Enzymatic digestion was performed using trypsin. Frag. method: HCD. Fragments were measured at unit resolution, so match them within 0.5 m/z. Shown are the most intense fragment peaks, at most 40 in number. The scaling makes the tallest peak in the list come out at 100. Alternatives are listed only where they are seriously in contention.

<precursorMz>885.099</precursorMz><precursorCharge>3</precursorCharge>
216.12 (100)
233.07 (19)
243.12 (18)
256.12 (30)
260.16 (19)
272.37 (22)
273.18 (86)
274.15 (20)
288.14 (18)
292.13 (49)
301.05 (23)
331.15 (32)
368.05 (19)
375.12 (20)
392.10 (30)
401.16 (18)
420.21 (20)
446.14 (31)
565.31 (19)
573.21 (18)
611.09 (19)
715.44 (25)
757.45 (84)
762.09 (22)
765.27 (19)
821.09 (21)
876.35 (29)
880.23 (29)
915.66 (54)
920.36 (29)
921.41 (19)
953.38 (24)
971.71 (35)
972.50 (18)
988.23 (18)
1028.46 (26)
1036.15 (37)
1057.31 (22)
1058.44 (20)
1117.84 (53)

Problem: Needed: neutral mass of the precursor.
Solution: M = (m/z − 1.00728) × 3 = 2652.275 Da.

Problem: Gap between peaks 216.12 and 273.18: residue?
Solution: Gap of 57.06 observed, consistent with residue mass 57.02 for glycine (G).

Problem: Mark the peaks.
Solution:
260.16,y2
331.15,y3
446.14,y4
757.45,y7
920.36,y8
1057.31,y9
765.27,y13++
880.23,y15++
915.66,y16++
971.71,y17++
1036.15,y18++
1117.84,y19++
216.12,b2
273.18,b3
420.21,b4
292.13,b5++
243.12,y2-NH3
256.12,b3-NH3
565.31,b5-H2O
392.10,a4
921.41,y8 isotope

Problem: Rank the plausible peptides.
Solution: SQGFYQLANDLETEHYPTLDALK (high)